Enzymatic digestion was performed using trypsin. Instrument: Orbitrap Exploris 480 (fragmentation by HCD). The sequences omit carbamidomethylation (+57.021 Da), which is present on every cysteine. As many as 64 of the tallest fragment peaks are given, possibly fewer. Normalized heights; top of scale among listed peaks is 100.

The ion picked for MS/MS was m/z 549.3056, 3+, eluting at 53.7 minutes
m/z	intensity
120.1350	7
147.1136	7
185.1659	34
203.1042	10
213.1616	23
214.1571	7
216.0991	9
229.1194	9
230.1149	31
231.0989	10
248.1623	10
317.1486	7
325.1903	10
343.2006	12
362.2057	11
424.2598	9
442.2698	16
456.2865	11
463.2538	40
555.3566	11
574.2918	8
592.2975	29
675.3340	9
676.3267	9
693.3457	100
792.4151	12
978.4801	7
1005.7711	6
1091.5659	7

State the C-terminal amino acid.
Lysine, symbol K.

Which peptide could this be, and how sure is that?
VLTQILDAVTETNTK
Reliability: secure

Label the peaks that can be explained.
147.1136: y1, 248.1623: y2, 362.2057: y3, 463.2538: y4, 592.2975: y5, 693.3457: y6, 792.4151: y7, 978.4801: y9, 1091.5659: y10, 213.1616: b2, 442.2698: b4, 555.3566: b5, 574.2918: y5-H2O, 675.3340: y6-H2O, 424.2598: b4-H2O, 185.1659: a2, 203.1042: internal TE-CO, 216.0991: internal TN, 229.1194: internal LD, 230.1149: internal TQ, 231.0989: internal TE, 317.1486: internal TNT, 325.1903: internal LTQ-H2O, 343.2006: internal LTQ, 456.2865: internal LTQI